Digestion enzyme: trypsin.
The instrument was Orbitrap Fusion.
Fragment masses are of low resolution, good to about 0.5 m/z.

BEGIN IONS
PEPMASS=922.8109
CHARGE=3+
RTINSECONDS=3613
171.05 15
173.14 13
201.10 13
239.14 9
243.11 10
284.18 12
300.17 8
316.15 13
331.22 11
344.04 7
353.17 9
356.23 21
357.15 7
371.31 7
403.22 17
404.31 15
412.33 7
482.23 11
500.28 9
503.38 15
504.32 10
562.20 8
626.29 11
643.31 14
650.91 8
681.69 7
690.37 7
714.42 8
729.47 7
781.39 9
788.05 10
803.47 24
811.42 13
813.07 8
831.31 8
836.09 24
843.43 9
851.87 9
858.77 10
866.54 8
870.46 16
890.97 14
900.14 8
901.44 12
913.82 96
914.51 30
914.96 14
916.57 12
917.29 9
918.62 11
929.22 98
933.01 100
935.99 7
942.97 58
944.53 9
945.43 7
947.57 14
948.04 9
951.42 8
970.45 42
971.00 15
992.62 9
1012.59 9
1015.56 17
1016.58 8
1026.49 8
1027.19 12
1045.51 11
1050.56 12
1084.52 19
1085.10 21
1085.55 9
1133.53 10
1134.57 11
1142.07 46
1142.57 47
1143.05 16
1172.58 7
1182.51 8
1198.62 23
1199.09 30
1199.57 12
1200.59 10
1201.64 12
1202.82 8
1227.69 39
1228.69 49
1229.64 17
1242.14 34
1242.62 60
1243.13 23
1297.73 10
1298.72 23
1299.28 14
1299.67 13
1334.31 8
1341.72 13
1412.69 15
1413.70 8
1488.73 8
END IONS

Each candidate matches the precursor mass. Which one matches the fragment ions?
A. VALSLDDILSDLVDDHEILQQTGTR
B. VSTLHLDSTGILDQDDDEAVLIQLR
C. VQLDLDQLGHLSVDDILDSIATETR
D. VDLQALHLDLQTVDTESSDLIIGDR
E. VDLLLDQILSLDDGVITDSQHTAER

The answer is A.

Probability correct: 99%
Interpreted peaks: 171.05 = b2+, 284.18 = b3+, 300.17 = b6++, 316.15 = y3-NH3+, 353.17 = b4-H2O+, 371.31 = b4+, 562.20 = y5+, 690.37 = y6+, 714.42 = b7+, 803.47 = y7+, 813.07 = y14++, 870.46 = y15++, 913.82 = y16++, 916.57 = y8+, 970.45 = y17++, 1027.19 = y18++, 1045.51 = y9+, 1084.52 = y19++, 1142.07 = y20++, 1182.51 = y10+, 1199.09 = y21++, 1242.14 = y22++, 1297.73 = y11+, 1298.72 = y23++, 1334.31 = y24++, 1412.69 = y12+, 1413.70 = y12+ iso1